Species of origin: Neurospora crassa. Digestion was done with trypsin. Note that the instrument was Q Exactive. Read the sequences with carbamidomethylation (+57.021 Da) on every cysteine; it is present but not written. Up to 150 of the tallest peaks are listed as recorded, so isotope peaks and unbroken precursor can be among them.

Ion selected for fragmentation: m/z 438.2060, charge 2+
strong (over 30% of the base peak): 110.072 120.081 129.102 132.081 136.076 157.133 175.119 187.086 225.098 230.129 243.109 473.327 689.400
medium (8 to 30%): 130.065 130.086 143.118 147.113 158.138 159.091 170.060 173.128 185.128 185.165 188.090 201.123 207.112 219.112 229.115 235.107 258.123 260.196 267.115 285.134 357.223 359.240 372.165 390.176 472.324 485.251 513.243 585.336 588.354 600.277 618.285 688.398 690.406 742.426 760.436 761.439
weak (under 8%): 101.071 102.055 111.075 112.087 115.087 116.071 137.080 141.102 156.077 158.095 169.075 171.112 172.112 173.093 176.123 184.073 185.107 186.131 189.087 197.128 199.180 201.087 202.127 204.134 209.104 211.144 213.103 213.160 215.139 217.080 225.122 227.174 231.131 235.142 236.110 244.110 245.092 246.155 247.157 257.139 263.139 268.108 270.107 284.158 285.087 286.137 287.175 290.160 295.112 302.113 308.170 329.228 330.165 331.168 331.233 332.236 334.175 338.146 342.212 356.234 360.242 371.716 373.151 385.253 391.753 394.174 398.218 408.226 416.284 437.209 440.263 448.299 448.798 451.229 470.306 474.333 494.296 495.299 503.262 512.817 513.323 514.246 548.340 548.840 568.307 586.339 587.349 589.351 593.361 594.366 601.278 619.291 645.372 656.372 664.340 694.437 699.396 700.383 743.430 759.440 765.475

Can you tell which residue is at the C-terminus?
Serine, symbol S.

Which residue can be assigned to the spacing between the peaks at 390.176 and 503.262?
The spacing comes out at 113.086. That corresponds to leucine or isoleucine (L/I), residue mass 113.084.

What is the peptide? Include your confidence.
* AWDLFHS | 95%

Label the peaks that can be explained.
immonium H at 110.072, immonium H isotope at 111.075, immonium F at 120.081, immonium W at 159.091, y2-H2O at 225.098, a2 at 230.129, a2 isotope at 231.131, y2 at 243.109, y2 isotope at 244.110, b2 at 258.123, y3-H2O at 372.165, b3 at 373.151, y3 at 390.176, internal LFH at 398.218, y4-H2O at 485.251, y4 at 503.262, internal DLFH at 513.243, internal DLFH isotope at 514.246, y5-H2O at 600.277, y5-H2O isotope at 601.278, y5 at 618.285, y5 isotope at 619.291

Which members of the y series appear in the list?
y2, y3, y4 and y5.

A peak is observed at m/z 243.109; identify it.
m/z 243.109 corresponds to y2, i.e. the last 2 residues (HS), charge 1+.